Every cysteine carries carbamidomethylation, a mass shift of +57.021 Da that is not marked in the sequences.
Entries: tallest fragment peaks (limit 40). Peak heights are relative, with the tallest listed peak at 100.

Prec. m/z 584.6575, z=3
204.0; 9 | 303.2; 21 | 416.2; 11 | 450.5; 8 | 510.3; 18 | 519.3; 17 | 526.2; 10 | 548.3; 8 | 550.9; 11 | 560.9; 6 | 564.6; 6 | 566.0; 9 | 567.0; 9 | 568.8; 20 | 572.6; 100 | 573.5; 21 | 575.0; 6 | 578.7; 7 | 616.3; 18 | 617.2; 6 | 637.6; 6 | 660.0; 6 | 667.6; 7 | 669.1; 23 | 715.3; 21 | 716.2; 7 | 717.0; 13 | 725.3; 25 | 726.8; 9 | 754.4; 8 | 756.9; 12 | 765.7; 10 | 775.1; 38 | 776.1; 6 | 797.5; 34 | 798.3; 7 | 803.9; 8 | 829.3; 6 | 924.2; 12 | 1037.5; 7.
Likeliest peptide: GTSFEFALAIVEALVGK
Assignment confidence: very high, 99%
Mods: none | Molecular formula: C82H130N18O24 | Precursor error: +0.1 ppm | Intensity explained: 55% | Bonds covered: 10 of 16 | Observed mass: 1750.951 Da | Peptide ends: one end was not made by the enzyme
Assignments:
204.0; 9 y2 | 303.2; 21 y3 | 416.2; 11 y4 | 450.5; 8 y9^2 | 510.3; 18 b10-H2O^2 | 519.3; 17 b10^2 | 526.2; 10 ? | 548.3; 8 ? | 550.9; 11 ? | 560.9; 6 ? | 564.6; 6 ? | 566.0; 9 ? | 567.0; 9 ? | 568.8; 20 b11^2 | 572.6; 100 ? | 573.5; 21 ? | 575.0; 6 ? | 578.7; 7 precursor-H2O^3 | 616.3; 18 y6 | 617.2; 6 y6 iso1 | 637.6; 6 ? | 660.0; 6 b13-H2O^2 | 667.6; 7 ? | 669.1; 23 b13^2 or b6 | 715.3; 21 y7 | 716.2; 7 y7 iso1 | 717.0; 13 ? | 725.3; 25 b14^2 | 726.8; 9 ? | 754.4; 8 y14^2 | 756.9; 12 ? | 765.7; 10 ? | 775.1; 38 b15^2 | 776.1; 6 ? | 797.5; 34 y15^2 | 798.3; 7 ? | 803.9; 8 b16^2 | 829.3; 6 ? | 924.2; 12 b9 | 1037.5; 7 b10.

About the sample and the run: Proteins were proteolysed with trypsin. Fragmentation was carried out by CID. Fragments were measured at unit resolution, so match them within 0.5 m/z.